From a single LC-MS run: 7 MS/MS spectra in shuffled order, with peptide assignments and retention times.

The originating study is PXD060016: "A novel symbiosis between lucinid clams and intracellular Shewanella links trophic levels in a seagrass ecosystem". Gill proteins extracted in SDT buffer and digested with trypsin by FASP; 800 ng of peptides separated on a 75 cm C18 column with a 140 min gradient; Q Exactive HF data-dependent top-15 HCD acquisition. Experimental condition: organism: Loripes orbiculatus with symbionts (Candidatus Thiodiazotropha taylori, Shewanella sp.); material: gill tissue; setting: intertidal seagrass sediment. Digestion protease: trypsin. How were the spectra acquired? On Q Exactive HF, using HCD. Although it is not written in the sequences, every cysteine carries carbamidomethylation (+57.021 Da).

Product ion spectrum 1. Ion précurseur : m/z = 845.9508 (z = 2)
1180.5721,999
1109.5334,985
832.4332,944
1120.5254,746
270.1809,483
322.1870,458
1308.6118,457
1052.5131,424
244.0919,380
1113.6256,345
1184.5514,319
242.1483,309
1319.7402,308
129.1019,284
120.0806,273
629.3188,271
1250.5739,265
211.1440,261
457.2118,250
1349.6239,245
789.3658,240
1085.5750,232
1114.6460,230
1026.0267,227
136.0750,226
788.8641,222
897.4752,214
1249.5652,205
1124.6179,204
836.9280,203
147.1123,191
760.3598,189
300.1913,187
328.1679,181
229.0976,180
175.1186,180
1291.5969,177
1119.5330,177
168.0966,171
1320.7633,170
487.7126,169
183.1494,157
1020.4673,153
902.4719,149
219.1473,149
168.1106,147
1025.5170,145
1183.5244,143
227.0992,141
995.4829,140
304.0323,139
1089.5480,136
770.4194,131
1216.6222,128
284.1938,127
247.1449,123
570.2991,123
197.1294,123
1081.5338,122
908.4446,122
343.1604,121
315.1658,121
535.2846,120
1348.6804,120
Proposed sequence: VGILQAGGYPANIDFR
How sure: 0.99
Competing matches: none
Assigned peaks: 120.0806 [immonium F], 129.1019 [a2], 136.0750 [immonium Y], 175.1186 [y1], 270.1809 [b3], 284.1938 [int GIL], 322.1870 [y2], 343.1604 [int NID], 832.4332 [y7], 1052.5131 [y9], 1109.5334 [y10], 1180.5721 [y11], 1291.5969 [y12-NH3]
RT (min): 97.7

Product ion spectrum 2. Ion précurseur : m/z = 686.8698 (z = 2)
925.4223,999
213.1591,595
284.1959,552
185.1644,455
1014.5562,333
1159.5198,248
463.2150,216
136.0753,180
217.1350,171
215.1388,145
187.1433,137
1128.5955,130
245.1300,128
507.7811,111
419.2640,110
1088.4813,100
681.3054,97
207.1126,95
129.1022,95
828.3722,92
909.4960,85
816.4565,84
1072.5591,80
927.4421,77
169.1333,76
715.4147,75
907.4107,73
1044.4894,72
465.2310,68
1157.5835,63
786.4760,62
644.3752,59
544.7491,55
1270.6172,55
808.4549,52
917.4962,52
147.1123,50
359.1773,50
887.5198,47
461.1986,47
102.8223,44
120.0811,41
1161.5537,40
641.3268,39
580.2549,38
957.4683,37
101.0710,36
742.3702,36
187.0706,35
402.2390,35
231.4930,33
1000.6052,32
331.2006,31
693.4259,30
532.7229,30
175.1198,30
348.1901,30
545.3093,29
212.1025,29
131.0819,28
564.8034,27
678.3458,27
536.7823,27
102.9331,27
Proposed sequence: IMNPTTAVLEQR
How sure: 0.99
Competing matches: none
Assigned peaks: 101.0710 [immonium Q], 175.1198 [y1], 217.1350 [a2], 245.1300 [b2], 359.1773 [b3], 507.7811 [y9 2+], 545.3093 [y4], 564.8034 [y10 2+], 644.3752 [y5], 678.3458 [precursor-NH3 2+], 715.4147 [y6], 816.4565 [y7], 917.4962 [y8], 1014.5562 [y9], 1128.5955 [y10]
Looks chimeric with: VLAYPFTDSSSGK, charge 2, m/z 686.34; its peaks: 147.1123 [y1], 213.1591 [b2], 284.1959 [b3], 465.2310 [y5], 580.2549 [y6], 681.3054 [y7], 828.3722 [y8], 925.4223 [y9], 1088.4813 [y10], 1159.5198 [y11]
RT (min): 74.5

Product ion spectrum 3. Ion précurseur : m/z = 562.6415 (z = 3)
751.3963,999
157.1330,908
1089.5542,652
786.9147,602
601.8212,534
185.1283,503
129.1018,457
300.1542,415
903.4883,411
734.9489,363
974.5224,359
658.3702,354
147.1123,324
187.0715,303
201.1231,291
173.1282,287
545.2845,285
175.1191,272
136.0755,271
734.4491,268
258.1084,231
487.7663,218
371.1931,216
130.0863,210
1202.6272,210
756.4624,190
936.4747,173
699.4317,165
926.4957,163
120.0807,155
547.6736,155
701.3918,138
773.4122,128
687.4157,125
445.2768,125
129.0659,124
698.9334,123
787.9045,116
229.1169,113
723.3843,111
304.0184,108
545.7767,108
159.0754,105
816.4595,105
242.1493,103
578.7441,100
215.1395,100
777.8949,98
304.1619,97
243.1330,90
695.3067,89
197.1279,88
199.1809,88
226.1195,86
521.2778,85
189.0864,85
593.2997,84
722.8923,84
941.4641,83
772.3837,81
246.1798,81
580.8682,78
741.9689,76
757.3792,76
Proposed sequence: LAGELLDASENKGAAVK
How sure: 0.99
Competing matches: none
Assigned peaks: 129.0659 [int AG], 129.1018 [y1-H2O], 130.0863 [y1-NH3], 147.1123 [y1], 157.1330 [a2], 159.0754 [int AS], 185.1283 [b2], 187.0715 [int GE], 201.1231 [int LD-CO], 215.1395 [int EL-CO], 229.1169 [int LD], 242.1493 [b3], 243.1330 [int EL], 246.1798 [y2], 258.1084 [int AGE], 300.1542 [int GEL], 371.1931 [b4], 445.2768 [y5], 487.7663 [y10 2+], 545.2845 [y11 2+], 601.8212 [y12 2+], 658.3702 [y13 2+], 687.4157 [y7], 722.8923 [y14 2+], 751.3963 [y15 2+], 786.9147 [y16 2+], 816.4595 [y8], 903.4883 [y9], 974.5224 [y10], 1089.5542 [y11], 1202.6272 [y12]
RT (min): 60.6

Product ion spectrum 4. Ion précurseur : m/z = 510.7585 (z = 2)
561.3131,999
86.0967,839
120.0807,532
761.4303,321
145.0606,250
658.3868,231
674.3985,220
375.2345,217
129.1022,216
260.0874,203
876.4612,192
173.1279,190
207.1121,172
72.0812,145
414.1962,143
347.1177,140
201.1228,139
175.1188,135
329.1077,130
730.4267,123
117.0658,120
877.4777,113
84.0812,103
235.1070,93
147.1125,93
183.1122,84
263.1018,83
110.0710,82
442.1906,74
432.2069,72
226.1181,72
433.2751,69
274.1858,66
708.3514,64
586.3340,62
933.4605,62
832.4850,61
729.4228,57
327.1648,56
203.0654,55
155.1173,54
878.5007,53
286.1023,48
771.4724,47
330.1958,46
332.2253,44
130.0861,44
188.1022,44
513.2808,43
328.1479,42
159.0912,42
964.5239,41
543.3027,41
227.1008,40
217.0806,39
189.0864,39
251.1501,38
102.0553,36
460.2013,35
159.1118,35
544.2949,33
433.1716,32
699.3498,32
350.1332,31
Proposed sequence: SGDSIWTVR
How sure: 0.99
Competing matches: none
Assigned peaks: 72.0812 [immonium V], 86.0967 [immonium L/I], 117.0658 [a2], 145.0606 [b2], 159.0912 [immonium W], 173.1279 [int SI-CO], 175.1188 [y1], 183.1122 [int SI-H2O], 201.1228 [int SI], 203.0654 [int DS], 260.0874 [b3], 274.1858 [y2], 329.1077 [b4-H2O], 347.1177 [b4], 375.2345 [y3], 432.2069 [a5], 442.1906 [b5-H2O], 460.2013 [b5], 543.3027 [y4-H2O], 561.3131 [y4], 674.3985 [y5], 761.4303 [y6], 876.4612 [y7]
RT (min): 67.7

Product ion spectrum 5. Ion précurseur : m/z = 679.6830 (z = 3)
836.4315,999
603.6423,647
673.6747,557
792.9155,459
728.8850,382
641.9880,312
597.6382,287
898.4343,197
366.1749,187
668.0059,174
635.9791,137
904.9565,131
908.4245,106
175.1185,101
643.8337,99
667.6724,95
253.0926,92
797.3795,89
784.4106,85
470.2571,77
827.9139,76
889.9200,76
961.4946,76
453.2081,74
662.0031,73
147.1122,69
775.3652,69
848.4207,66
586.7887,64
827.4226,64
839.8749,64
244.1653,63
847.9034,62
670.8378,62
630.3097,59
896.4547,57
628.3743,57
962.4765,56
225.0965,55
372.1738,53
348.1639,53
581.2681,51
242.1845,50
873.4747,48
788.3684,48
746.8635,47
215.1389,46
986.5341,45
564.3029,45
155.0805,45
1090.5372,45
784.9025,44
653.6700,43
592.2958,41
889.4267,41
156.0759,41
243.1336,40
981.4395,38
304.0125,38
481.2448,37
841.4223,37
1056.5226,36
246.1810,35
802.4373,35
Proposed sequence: IDHSQVANVCERPSVVAR
How sure: 0.99
Competing matches: none
Assigned peaks: 175.1185 [y1], 225.0965 [int HS], 253.0926 [int DH], 348.1639 [b3-H2O], 366.1749 [b3], 453.2081 [b4], 581.2681 [b5], 603.6423 [y16 3+], 628.3743 [y6], 641.9880 [y17 3+], 643.8337 [y11 2+], 670.8378 [y12-NH3 2+], 673.6747 [precursor-H2O 3+], 728.8850 [y13 2+], 784.4106 [y14-NH3 2+], 788.3684 [b14-H2O 2+], 792.9155 [y14 2+], 797.3795 [b14 2+], 827.4226 [y15-H2O 2+], 827.9139 [y15-NH3 2+], 836.4315 [y15 2+], 896.4547 [b16 2+], 904.9565 [y16 2+], 962.4765 [y17 2+], 1056.5226 [y9-NH3]
RT (min): 51.0

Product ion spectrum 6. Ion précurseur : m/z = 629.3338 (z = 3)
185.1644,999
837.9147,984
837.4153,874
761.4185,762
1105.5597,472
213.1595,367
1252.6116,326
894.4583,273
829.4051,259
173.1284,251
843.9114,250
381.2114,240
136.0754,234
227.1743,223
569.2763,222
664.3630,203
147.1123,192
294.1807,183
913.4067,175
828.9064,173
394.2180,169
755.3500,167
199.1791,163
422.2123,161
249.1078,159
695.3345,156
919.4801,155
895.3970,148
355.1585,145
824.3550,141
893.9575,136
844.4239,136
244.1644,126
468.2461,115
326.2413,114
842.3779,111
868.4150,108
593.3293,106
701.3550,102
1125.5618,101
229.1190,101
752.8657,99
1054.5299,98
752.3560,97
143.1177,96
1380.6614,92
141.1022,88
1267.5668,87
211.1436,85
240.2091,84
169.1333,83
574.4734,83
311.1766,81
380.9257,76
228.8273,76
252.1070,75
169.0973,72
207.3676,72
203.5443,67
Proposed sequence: VIGINHFGESAPAGELFK
How sure: 0.99
Competing matches: none
Assigned peaks: 141.1022 [int AP-CO], 147.1123 [y1], 169.0973 [int AP], 185.1644 [a2], 213.1595 [b2], 252.1070 [int NH], 294.1807 [y2], 355.1585 [int PAGE], 381.2114 [y7 2+], 422.2123 [int GINH], 468.2461 [int PAGEL], 593.3293 [y5], 664.3630 [y6], 695.3345 [y13 2+], 752.3560 [y14 2+], 761.4185 [y7], 828.9064 [y16-NH3 2+], 829.4051 [y16-NH3 2+ isotope], 837.4153 [y16 2+], 837.9147 [y16 2+ isotope], 893.9575 [y17 2+], 894.4583 [y17 2+ isotope], 919.4801 [y9], 1054.5299 [b10], 1105.5597 [y11], 1125.5618 [b11], 1252.6116 [y12]
RT (min): 87.1

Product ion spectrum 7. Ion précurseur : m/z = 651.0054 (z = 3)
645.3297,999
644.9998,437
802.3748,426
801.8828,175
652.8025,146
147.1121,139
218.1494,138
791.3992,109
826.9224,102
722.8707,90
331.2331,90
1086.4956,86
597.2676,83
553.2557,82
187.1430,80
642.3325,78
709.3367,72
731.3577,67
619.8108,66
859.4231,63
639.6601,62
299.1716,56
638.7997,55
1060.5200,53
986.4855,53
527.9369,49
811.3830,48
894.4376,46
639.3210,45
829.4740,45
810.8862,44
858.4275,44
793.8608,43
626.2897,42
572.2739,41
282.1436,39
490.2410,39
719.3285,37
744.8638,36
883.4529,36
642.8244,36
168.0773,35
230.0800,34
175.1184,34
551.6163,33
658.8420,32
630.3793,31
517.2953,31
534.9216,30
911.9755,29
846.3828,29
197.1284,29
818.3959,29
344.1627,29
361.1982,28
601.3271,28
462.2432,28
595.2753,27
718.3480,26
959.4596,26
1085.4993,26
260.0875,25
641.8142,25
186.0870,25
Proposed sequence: QGLAHQDRTDAQIADIAK
How sure: 0.99
Competing matches: none
Assigned peaks: 147.1121 [y1], 168.0773 [b2-H2O], 186.0870 [b2], 218.1494 [y2], 282.1436 [b3-NH3], 299.1716 [b3], 331.2331 [y3], 490.2410 [b5-NH3], 517.2953 [y5], 551.6163 [y15 3+], 553.2557 [b10-NH3 2+], 601.3271 [y11 2+], 630.3793 [y6], 644.9998 [precursor-H2O 3+], 645.3297 [precursor-NH3 3+], 652.8025 [b12-NH3 2+], 658.8420 [y12 2+], 709.3367 [b13-NH3 2+], 722.8707 [y13 2+], 744.8638 [b14-NH3 2+], 791.3992 [y14 2+], 801.8828 [b15-H2O 2+], 802.3748 [b15-NH3 2+], 810.8862 [b15 2+], 811.3830 [b15 2+ isotope], 826.9224 [y15 2+], 829.4740 [y8], 858.4275 [b16-H2O 2+], 883.4529 [y16 2+], 894.4376 [b17-NH3 2+], 911.9755 [y17 2+]
RT (min): 53.3